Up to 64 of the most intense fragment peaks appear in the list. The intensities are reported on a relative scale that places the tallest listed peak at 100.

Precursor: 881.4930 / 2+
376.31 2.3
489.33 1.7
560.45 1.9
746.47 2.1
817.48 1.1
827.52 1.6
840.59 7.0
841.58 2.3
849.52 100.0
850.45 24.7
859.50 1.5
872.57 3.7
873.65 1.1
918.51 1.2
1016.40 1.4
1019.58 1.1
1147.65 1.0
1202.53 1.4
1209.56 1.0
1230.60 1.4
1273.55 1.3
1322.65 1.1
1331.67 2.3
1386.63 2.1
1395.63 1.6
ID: [TMT6plex]-HTM[Oxidation]QTTAWALK[TMT6plex], 90%
Formula: C73[13C]8H130N18[15N]2O21S
Calculated monoisotopic mass: 1760.9649 Da
Source protein: Perilipin-1 (Plin1, Q8CGN5)
Position in protein: 231-241
Order not fixed by the main ion series: H1-A7
Assigned peaks:
y1	376.31
y2	489.33
y3	560.45
y4	746.47
precursor-H2O++	872.57
b8	1202.53
b9	1273.55
b10	1386.63

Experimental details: The sample is from Mus musculus. The peptides result from digestion with trypsin. The peptide ions were fragmented by CID; the mass spectrometer was LTQ Orbitrap Velos. Fragment tolerance: 0.5 m/z.